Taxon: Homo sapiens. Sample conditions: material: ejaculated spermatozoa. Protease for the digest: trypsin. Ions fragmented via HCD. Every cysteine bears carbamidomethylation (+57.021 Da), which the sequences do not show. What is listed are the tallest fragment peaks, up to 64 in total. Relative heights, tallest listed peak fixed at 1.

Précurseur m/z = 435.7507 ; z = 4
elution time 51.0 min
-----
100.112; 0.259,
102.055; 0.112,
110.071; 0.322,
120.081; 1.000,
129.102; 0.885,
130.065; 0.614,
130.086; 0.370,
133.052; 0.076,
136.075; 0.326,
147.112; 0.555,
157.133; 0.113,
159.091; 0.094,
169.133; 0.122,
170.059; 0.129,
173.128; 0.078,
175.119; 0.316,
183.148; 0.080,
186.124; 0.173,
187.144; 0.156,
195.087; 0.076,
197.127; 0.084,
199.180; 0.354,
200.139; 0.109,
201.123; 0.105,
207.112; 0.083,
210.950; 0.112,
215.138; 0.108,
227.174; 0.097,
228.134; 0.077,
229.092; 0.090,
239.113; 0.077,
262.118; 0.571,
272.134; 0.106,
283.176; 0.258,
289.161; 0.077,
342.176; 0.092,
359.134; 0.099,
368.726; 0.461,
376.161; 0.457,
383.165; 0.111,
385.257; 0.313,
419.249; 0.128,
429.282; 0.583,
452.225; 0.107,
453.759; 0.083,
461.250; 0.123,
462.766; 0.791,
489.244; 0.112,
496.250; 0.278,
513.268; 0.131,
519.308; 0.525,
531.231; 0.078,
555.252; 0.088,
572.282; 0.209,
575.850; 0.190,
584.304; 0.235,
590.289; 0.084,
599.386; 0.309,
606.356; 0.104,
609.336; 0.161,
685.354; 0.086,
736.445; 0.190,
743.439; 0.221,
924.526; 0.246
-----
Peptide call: FNNLTLISTHGLPGKK
Confidence: secure, 99%
Formula: C79H130N22O22
Calculated monoisotopic mass: 1738.9730 Da
Error: +0.4 ppm
Share of listed intensity explained: 70%
Bonds covered: 11 of 15
Organism: Homo sapiens
Precursor neutral mass: 1738.974 Da
Peak labels: imm. H 110.071 | imm. F 120.081 | y1-H2O 129.102 | y1-NH3 130.086 | y1 147.112 | IS-CO internal 173.128 | GK internal 186.124 | LT-CO internal 187.144 | HG internal 195.087 | LT-H2O internal 197.127 | LI-CO internal 199.180 | NL-CO internal 200.139 | IS internal 201.123 | LT internal 215.138 | LI internal 227.174 | NL internal 228.134 | NN internal 229.092 | TH internal 239.113 | b2 262.118 | PGK internal 283.176 | NNL internal 342.176 | b3-NH3 359.134 | y7²⁺ 368.726 | b3 376.161 | STHG internal 383.165 | y8²⁺ 419.249 | y4 429.282 | y9-H2O²⁺ 453.759 | a4 461.250 | y9²⁺ 462.766 | b4 489.244 | y10²⁺ 519.308 | b5-H2O 572.282 | y11²⁺ 575.850 | b5 590.289 | y6 599.386 | y7 736.445 | y9 924.526